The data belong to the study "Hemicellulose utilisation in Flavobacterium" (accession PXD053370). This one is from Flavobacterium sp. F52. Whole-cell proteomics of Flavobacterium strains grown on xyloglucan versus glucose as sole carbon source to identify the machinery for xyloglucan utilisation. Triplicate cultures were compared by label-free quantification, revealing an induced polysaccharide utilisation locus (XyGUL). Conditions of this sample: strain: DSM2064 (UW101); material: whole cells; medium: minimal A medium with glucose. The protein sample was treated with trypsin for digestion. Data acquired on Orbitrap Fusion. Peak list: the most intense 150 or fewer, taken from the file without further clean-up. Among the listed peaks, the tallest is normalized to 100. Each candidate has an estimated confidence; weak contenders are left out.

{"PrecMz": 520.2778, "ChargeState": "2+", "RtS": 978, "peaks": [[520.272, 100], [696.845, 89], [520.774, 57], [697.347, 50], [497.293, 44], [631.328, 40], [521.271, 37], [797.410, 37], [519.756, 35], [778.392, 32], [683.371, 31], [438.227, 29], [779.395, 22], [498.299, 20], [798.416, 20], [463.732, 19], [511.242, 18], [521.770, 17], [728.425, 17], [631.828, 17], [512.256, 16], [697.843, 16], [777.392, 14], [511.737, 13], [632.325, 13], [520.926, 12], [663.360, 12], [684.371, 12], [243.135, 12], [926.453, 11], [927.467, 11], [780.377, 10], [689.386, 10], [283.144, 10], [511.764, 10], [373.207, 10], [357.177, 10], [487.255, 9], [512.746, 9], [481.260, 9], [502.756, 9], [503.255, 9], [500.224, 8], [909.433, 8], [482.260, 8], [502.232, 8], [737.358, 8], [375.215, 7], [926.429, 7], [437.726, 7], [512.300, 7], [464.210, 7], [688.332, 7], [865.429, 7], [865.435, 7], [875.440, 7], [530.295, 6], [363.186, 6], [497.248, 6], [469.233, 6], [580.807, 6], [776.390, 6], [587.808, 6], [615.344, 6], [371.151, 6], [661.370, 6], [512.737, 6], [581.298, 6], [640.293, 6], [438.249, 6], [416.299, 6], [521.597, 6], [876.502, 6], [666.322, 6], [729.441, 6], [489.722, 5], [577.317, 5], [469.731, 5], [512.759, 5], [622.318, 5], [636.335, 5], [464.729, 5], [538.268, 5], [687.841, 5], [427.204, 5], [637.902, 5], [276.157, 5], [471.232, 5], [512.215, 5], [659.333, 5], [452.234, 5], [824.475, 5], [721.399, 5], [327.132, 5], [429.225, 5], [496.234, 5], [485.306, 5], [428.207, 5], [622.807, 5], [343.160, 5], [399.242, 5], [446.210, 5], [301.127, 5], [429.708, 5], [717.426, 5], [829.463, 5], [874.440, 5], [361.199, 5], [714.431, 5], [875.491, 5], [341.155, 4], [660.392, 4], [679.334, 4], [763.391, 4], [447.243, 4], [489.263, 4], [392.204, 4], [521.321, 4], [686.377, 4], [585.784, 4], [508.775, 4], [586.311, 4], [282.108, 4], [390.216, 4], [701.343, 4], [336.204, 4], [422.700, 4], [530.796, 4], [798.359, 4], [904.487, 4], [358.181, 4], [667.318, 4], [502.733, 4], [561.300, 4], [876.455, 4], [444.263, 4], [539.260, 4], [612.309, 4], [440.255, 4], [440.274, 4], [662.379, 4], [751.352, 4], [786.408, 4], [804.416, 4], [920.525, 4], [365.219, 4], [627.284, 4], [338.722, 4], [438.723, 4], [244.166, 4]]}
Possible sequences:
1) LENWGHKR (90%)
Theoretical neutral mass: 1038.5359 Da | Mass error: +4.9 ppm | Explained intensity: 27% | Cleavages seen: 6 of 7 | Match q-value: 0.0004 | Source protein: Glycosyl transferase family 2 (BB050_00139, A0AAC9GGC1) | Neutral mass: 1038.541 Da | Residues whose order the peaks leave open: H6-K7
Ions assigned: 243.135 b2, 357.177 b3, 358.181 b3 13C, 440.274 y3, 463.732 y7++, 497.293 y4, 498.299 y4 13C, 511.764 precursor-NH3++, 520.272 precursor++, 520.774 precursor++ 13C, 683.371 y5, 684.371 y5 13C, 797.410 y6, 798.416 y6 13C, 865.429 b7, 909.433 y7-NH3, 926.453 y7
Likely interfering peptide: YFIKNPEK (2+, m/z 519.78): 373.207 y3, 615.344 y5, 728.425 y6, 875.491 y7